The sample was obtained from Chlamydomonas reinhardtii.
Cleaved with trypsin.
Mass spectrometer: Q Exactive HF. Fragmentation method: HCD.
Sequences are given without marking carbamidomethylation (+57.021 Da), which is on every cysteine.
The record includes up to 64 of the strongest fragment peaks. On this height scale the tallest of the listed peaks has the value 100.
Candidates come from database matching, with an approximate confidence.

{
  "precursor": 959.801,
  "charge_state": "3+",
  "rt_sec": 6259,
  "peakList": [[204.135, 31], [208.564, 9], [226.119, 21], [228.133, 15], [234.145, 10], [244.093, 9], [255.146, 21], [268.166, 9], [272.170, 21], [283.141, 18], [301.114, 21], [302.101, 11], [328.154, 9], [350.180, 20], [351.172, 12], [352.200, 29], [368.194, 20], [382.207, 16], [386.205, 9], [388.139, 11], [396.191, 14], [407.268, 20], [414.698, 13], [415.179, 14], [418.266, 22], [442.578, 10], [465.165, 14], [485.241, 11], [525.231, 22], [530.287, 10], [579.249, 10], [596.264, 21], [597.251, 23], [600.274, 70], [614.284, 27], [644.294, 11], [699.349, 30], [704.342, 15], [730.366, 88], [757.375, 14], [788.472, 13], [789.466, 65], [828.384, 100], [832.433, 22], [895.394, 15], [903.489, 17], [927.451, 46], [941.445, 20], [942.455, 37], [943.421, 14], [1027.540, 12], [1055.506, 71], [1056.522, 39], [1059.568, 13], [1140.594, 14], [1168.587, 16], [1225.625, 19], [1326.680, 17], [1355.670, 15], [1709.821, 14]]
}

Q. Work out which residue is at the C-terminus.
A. Lysine, symbol K.

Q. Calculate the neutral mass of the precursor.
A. The expression (m/z − 1.00728) × 3 evaluates to 2876.381 Da.

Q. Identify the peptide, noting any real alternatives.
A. RAEQDVEVQIGEYDADVGAKEEELGK (99%)

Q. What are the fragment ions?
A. 204.135 (y2 +GK), 704.342 (y6), 832.433 (y7 +K), 903.489 (y8 +A), 1059.568 (y10 +VG), 530.287 (y10++), 1709.821 (y16), 485.241 (b4), 600.274 (b5 +D), 699.349 (b6 +V), 350.180 (b6++), 828.384 (b7 +E), 414.698 (b7++), 927.451 (b8 +V), 1055.506 (b9 +Q), 1168.587 (b10 +I), 1225.625 (b11 +G), 1140.594 (a10), 228.133 (int VGA), 386.205 (int GAKE), 465.165 (int GEYD)